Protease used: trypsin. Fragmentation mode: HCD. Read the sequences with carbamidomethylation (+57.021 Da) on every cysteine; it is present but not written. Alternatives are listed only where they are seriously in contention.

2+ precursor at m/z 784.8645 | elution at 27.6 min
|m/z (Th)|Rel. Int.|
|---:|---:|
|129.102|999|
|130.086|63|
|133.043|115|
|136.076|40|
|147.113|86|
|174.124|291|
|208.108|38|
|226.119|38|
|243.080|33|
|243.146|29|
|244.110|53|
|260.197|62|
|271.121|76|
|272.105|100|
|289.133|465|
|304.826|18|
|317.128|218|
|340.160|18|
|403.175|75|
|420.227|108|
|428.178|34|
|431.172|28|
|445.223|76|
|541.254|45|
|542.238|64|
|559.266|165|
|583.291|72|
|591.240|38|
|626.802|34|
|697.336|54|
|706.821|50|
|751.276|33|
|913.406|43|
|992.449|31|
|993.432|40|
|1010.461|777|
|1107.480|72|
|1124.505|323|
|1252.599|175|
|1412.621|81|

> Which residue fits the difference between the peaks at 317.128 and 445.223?
Difference 128.095, in line with lysine (K) (residue mass 128.095).

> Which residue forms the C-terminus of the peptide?
K, lysine.

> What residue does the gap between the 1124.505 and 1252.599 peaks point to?
Between the peaks lies a gap of 128.094, matching lysine (K), for which the residue mass is 128.095.

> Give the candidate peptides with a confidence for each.
[Carbamyl]-ICKNPESNYCLK
Match confidence: 99%
Alternative assignments: none

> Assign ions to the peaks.
129.102 = a_1, 130.086 = y_1-NH3, 133.043 = Imm-C(cam), 136.076 = Imm-Y, 147.113 = y_1, 243.146 = internal KN, 260.197 = y_2, 289.133 = a_2, 317.128 = b_2, 403.175 = internal CKN, 420.227 = y_3, 428.178 = internal NPES, 445.223 = b_3, 541.254 = b_4-H2O, 542.238 = b_4-NH3, 559.266 = b_4, 583.291 = y_4, 591.240 = internal PESNY, 626.802 = y_10++, 697.336 = y_5, 706.821 = y_11++, 751.276 = internal PESNYC, 913.406 = y_7, 992.449 = y_8-H2O, 993.432 = y_8-NH3, 1010.461 = y_8, 1107.480 = y_9-NH3, 1124.505 = y_9, 1252.599 = y_10, 1412.621 = y_11

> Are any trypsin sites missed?
1, located after K3.

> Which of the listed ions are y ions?
y1, y2, y3, y4, y5, y7, y8, y9, y10 and y11.

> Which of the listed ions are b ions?
b2, b3 and b4.

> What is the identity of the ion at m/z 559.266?
The peak at m/z 559.266 comes from b_4, that is, the first 4 residues (ICKN), charge 1+.